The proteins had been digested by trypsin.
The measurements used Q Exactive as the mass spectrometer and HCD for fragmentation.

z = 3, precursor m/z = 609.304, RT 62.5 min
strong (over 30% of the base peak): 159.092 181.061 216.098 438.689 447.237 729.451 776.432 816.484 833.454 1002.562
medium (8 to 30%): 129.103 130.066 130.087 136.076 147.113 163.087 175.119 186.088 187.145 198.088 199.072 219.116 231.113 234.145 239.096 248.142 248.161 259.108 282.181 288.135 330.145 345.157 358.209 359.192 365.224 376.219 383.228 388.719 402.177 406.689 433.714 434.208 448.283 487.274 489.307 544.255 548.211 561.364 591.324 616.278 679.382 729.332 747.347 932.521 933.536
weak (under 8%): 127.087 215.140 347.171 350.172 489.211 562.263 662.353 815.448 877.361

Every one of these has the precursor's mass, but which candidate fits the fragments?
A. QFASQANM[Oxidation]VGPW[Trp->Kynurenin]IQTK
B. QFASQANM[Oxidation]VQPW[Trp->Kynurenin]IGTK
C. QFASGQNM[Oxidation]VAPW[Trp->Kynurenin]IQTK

Answer: A (QFASQANM[Oxidation]VGPW[Trp->Kynurenin]IQTK). Matched b and y fragment ions: 13 for A, 8 for B and 9 for C.

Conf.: very likely, 90%
Labelled peaks: {"129.103": "y1-H2O", "130.087": "y1-NH3", "147.113": "y1", "159.092": "imm. W", "248.142": "a2", "248.161": "y2", "259.108": "b2-NH3", "330.145": "b3-NH3", "345.157": "int(GPW[Trp->Kynurenin])", "347.171": "b3", "358.209": "y3-H2O", "359.192": "y3-NH3", "376.219": "y3", "388.719": "y6 2+", "434.208": "b4", "489.307": "y4", "544.255": "b5-H2O", "562.263": "b5", "616.278": "b6-NH3", "662.353": "y5-NH3", "679.382": "y5", "729.332": "b7-H2O", "747.347": "b7", "776.432": "y6", "815.448": "y7-H2O", "833.454": "y7", "877.361": "b8-NH3", "932.521": "y8"}